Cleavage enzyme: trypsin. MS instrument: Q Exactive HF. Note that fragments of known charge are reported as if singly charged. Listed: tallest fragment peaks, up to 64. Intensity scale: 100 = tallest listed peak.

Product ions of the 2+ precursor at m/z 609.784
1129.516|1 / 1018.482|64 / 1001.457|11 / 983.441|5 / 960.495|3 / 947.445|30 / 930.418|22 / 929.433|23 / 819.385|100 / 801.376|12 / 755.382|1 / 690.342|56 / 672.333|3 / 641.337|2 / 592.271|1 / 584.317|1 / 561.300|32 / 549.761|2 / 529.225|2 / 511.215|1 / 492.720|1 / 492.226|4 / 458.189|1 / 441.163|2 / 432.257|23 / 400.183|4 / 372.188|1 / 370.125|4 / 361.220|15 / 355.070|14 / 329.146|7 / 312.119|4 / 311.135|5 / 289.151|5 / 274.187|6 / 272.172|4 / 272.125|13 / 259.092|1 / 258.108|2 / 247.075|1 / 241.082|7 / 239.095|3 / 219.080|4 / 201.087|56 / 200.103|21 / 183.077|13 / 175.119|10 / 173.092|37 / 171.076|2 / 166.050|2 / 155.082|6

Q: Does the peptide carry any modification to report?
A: No modification to report.

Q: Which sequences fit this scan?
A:
#1 AEAQEEEASVR | very strong

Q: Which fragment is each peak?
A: 819.385 (y7), 1018.482 (y9), 690.342 (y6), 201.087 (b2), 173.092 (a2), 561.300 (y5), 947.445 (y8), 929.433 (y8-H2O), 432.257 (y4), 930.418 (y8-NH3), 200.103 (int AQ), 361.220 (y3), 272.125 (b3), 183.077 (b2-H2O), 801.376 (y7-H2O), 1001.457 (y9-NH3), 175.119 (y1), 241.082 (int EE-H2O), 329.146 (int EAQ), 274.187 (y2), 311.135 (int EAQ-H2O), 400.183 (b4), 672.333 (y6-H2O), 258.108 (int QE), 529.225 (b5), 1129.516 (y10-H2O), 511.215 (b5-H2O), 458.189 (int EAQE), 372.188 (a4), 259.092 (int EE)

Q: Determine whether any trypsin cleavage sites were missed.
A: Missed sites: 0.

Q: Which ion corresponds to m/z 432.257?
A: The identity of the m/z 432.257 peak is y4: the last 4 residues (ASVR), charge 1+.

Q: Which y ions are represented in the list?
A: y1, y2, y3, y4, y5, y6, y7, y8 and y9.

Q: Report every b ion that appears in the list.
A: b2, b3, b4 and b5.